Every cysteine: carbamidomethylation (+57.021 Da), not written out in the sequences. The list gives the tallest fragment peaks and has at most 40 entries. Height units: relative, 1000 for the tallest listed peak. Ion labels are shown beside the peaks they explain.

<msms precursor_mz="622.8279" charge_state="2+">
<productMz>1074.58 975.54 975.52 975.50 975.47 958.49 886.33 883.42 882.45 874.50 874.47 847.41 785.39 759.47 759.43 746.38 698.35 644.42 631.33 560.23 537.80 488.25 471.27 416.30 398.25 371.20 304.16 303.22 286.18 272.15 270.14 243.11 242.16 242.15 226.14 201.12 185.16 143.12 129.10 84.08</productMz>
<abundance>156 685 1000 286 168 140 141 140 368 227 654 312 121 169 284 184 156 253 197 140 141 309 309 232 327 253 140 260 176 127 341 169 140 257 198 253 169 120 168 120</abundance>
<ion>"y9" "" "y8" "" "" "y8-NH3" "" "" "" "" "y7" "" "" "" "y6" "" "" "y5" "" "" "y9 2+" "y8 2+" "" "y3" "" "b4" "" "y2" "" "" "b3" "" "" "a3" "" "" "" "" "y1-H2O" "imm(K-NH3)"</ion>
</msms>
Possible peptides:
1. [Acetyl]-GAVTDDEVIRK (99%)
Formula: C52H89N15O20; Error: +0.3 ppm; Cleavages seen: 7 of 10; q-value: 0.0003; Taxon: Homo sapiens; Precursor neutral mass: 1243.641 Da; Order taken from the database: G1-A2, E7-V8, R10-K11

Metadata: The sample comes from Homo sapiens. Sample conditions: strain: 201B7 induced pluripotent stem cell line (passage 32); material: cell lysate tryptic digest. Peptides were produced with trypsin as the protease. Measurements were performed with TripleTOF 5600 as the instrument.